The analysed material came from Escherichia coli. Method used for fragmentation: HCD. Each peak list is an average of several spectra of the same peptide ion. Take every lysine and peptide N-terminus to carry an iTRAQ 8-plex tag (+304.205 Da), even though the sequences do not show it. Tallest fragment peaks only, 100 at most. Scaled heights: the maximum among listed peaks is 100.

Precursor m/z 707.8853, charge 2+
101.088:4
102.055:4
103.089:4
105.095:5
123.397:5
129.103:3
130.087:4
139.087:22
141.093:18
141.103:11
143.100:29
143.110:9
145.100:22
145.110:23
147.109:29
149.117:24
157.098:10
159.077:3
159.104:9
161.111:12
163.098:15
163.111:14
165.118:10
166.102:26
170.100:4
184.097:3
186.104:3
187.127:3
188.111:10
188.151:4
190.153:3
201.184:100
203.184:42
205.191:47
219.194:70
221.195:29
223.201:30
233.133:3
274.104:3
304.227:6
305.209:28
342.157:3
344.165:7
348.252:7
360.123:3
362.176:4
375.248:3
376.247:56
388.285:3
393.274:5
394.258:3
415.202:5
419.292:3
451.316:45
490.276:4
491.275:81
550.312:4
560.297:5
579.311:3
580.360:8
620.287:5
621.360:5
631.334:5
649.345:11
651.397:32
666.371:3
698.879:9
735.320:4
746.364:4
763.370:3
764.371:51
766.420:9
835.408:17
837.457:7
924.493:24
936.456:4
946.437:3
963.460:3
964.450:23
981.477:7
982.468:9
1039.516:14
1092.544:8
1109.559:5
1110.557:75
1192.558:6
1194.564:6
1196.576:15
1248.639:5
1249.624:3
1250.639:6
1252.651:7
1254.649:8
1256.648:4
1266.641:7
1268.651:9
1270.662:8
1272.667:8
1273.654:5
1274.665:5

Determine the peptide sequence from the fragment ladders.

Taking the precursor at m/z 707.8853 with its charge of 2+, we get a neutral mass of 1413.756 Da.

Here is the y series, read from the C-terminus and starting from water plus a proton (19.018):
y1 451.316: +432.298 = K(+304.21)
y2 580.360: +129.044 = E
y3 651.397: +71.037 = A
y4 766.420: +115.023 = D
y5 837.457: +71.037 = A
y6 924.493: +87.036 = S
y7 1039.516: +115.023 = D
Last y ion to MH+: 375.25 = A with the terminal +304.21

The b ladder begins at 1.007 (a proton) and is read from the N-terminus:
b1 376.247: +375.240 = A with the terminal +304.21
b2 491.275: +115.028 = D
b4 649.345: +158.070 = a gap, perhaps A + S, or G + T
b5 764.371: +115.026 = D
b6 835.408: +71.037 = A
b7 964.450: +129.042 = E
Mass difference, last b ion to MH+ minus H2O: 432.30 = K(+304.21)

ADSADAEK is the matched peptide, and its calculated mass is 1413.756 Da.

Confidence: confident
Identified fragments: 451.316 = y1+ +K | 580.360 = y2+ +E | 651.397 = y3+ +A | 766.420 = y4+ +D | 837.457 = y5+ +A | 924.493 = y6+ +S | 1039.516 = y7+ +D | 376.247 = b1+ +A | 491.275 = b2+ +D | 649.345 = b4+ +SA | 764.371 = b5+ +D | 835.408 = b6+ +A | 964.450 = b7+ +E | 560.297 = b3-H2O+ | 631.334 = b4-H2O+ | 746.364 = b5-H2O+ | 946.437 = b7-H2O+ | 348.252 = a1+ | 550.312 = a3+ | 936.456 = a7+ | 698.879 = p-H2O++ | 274.104 = int(DSA) | 102.055 = E immonium | 305.209 = tag ion